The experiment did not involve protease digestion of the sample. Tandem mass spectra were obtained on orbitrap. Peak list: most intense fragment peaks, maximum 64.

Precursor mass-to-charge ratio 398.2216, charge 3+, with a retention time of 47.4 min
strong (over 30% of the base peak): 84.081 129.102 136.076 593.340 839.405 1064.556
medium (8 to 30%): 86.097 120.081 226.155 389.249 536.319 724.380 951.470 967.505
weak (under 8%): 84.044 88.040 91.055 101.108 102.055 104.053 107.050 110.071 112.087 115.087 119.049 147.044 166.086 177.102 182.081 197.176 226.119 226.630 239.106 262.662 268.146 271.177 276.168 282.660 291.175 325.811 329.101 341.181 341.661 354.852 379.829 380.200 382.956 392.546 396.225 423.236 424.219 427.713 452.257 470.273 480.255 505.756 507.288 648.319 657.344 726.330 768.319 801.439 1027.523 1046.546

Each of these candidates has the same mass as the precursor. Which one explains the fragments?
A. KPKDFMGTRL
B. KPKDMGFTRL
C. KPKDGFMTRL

Answer: B

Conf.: near certain
Fragment assignments:
84.08 → imm(K-17)
839.41 → y7
593.34 → y5
1064.56 → y9
86.10 → imm(L/I)
967.51 → y8
389.25 → y3
724.38 → y6
120.08 → imm(F)
536.32 → y4
226.16 → b2
341.18 → PKD internal
104.05 → imm(M)
112.09 → imm(R-17)
1046.55 → y9-18
392.55 → parent-17(3+)
226.63 → b4-17(2+)
88.04 → imm(D)
101.11 → a1
271.18 → y2-17
657.34 → b6